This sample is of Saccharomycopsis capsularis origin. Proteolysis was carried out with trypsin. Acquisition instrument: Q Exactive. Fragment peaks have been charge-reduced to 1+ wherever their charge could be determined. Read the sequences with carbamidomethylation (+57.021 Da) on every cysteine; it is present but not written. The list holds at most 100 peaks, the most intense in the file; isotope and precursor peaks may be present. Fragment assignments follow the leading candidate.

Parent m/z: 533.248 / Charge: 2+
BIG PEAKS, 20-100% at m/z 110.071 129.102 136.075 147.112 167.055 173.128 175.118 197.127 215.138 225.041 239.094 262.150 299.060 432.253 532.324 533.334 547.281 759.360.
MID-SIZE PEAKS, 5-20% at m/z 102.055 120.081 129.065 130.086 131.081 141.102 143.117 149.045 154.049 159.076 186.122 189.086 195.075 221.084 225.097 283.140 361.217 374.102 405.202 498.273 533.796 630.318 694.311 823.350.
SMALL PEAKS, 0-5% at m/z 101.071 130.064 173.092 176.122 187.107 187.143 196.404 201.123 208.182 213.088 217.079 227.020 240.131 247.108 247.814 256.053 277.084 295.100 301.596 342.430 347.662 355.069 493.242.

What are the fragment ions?
175.12 -> y1 +R | 262.15 -> y2 +S | 361.22 -> y3 +V | 432.25 -> y4 +A | 547.28 -> y5 +D | 694.31 -> y6 +M[Oxidation] | 347.66 -> y6(2+) | 823.35 -> y7 +E | 630.32 -> y6-64 | 759.36 -> y7-64 | 102.06 -> a1 | 215.14 -> a2 | 176.12 -> y1 13C

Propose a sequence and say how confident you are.
1. EIEM[Oxidation]DAVSR, very high

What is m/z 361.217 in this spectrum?
m/z 361.217 corresponds to y3, i.e. the last 3 residues (VSR), charge 1+.

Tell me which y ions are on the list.
y1, y2, y3, y4, y5, y6 and y7.